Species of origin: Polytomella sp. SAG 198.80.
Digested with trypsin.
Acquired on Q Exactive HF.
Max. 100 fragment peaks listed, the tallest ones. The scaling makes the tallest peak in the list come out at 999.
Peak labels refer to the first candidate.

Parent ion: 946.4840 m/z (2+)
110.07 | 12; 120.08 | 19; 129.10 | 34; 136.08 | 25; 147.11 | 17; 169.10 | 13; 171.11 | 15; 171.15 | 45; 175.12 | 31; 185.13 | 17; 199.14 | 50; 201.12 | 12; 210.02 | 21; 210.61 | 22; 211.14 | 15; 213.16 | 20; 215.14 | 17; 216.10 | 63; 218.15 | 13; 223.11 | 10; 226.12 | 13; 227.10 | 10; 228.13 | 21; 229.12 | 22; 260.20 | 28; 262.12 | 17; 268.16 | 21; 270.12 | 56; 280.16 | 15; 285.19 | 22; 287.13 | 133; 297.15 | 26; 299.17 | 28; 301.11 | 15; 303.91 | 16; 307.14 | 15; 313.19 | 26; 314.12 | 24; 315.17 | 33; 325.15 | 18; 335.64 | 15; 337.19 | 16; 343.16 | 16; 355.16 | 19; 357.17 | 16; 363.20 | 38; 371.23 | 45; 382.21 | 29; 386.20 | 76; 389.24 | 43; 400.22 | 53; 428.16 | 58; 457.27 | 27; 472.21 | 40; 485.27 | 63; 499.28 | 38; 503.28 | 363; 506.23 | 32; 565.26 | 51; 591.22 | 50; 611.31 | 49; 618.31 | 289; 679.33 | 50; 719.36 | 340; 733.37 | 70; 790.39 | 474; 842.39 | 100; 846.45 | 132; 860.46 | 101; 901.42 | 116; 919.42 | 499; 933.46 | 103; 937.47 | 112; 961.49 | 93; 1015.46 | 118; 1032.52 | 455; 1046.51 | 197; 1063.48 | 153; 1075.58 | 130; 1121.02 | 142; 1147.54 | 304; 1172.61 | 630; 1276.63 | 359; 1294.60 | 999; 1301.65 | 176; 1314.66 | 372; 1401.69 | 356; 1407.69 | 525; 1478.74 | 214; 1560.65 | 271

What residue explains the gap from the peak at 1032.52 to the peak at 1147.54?
The peaks are 115.02 apart, matching aspartate (D) with residue mass 115.03.

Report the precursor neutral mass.
Taking the proton mass 1.00728 off the m/z and then multiplying by 2 gives 1890.953 Da.

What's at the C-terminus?
K = lysine.

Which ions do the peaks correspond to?
- y1 +K, 147.11
- y2 +L, 260.20
- y3 +E, 389.24
- y4 +N, 503.28
- y5 +N(+0.98), 618.31
- y6 +T, 719.36
- y7 +A, 790.39
- y8 +E, 919.42
- y9 +L, 1032.52
- y10 +D, 1147.54
- y11 +F, 1294.60
- y12 +L, 1407.69
- y13 +A, 1478.74
- b2 +VV, 199.14
- b5 +SQA, 485.27
- y1-H2O, 129.10
- y3-H2O, 371.23
- y8-H2O, 901.42
- b3-H2O, 268.16
- a2, 171.15
- a5, 457.27
- p-H2O++, 937.47
- internal-AL, 185.13
- internal-DL-CO, 201.12
- internal-SQ, 216.10
- internal-DL, 229.12
- internal-SQA, 287.13
- internal-VSQ-H2O, 297.15
- internal-QAL, 313.19
- internal-VSQ, 315.17
- internal-NEL, 357.17
- internal-VSQA, 386.20
- internal-SQAL, 400.22
- imm(F), 120.08

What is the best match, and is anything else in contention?
VVSQALFDLEATN(+0.98)NELK (prob. 0.95); else VVSQALFDLEATNN(+0.98)ELK (prob. 0.05)
Positional isomers that this scan does not fully resolve.

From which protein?
40S ribosomal protein S7 (PPAR00522_LOCUS22298, A0A7S0YU64, Polytomella parva), residues 21 to 37.

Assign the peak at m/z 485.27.
You are looking at b5 at m/z 485.27, which corresponds to the first 5 residues (VVSQA), charge 1+.